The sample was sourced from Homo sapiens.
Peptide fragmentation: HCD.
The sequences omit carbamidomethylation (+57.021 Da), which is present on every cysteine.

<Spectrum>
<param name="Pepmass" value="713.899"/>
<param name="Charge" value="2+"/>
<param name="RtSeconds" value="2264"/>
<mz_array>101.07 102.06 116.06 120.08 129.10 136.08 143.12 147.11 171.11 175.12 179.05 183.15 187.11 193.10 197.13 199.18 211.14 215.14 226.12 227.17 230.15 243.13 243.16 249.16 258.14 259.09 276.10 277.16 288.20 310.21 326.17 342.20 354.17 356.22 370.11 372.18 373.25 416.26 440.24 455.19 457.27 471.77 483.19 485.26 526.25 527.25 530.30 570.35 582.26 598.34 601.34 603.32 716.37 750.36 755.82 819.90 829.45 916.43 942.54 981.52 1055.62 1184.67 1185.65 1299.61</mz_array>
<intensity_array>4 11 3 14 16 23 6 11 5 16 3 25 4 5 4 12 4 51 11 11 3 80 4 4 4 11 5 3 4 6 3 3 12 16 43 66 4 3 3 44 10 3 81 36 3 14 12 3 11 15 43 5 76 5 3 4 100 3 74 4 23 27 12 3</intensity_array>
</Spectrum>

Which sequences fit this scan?
LEELLLDANQLR
How sure: 0.99

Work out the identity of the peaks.
175.12,y1
288.20,y2
416.26,y3
530.30,y4
601.34,y5
716.37,y6
829.45,y7
942.54,y8
471.77,y8²⁺
1055.62,y9
1184.67,y10
243.13,b2
372.18,b3
485.26,b4
598.34,b5
354.17,b3-H2O
215.14,a2
457.27,a4
570.35,a5
199.18,int. LL-CO
227.17,int. LL
259.09,int. EE
342.20,int. LLD
356.22,int. ELL
101.07,Q immonium
102.06,E immonium

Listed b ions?
b2, b3, b4 and b5.

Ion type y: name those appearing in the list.
y1, y2, y3, y4, y5, y6, y7, y8, y9 and y10.